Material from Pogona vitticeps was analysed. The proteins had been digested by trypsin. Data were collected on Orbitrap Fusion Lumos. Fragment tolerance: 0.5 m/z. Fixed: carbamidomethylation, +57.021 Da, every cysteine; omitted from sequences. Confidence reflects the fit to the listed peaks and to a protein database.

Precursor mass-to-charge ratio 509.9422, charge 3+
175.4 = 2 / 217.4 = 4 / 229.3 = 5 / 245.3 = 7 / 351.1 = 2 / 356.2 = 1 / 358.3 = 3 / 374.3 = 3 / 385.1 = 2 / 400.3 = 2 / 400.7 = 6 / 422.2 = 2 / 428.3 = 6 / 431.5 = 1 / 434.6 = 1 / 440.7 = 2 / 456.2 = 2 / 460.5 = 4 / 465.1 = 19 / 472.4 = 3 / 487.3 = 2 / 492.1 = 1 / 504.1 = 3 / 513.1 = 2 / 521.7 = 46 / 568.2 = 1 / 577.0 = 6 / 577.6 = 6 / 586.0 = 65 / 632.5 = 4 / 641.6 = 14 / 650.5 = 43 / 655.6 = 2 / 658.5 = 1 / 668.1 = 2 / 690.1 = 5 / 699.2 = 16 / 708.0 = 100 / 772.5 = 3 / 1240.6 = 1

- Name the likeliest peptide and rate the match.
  {"[+42.0106]-ADEELEVLRKQR": "high, 99%"}

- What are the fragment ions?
  358.3: b3; 400.7: y6^2+; 465.1: y7^2+; 472.4: y11^3+; 504.1: parent-H2O^3+; 521.7: y8^2+; 577.0: y9-H2O^2+; 586.0: y9^2+; 641.6: y10-H2O^2+; 650.5: y10^2+; 699.2: y11-H2O^2+; 708.0: y11^2+

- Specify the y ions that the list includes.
  y6, y7, y8, y9, y10 and y11.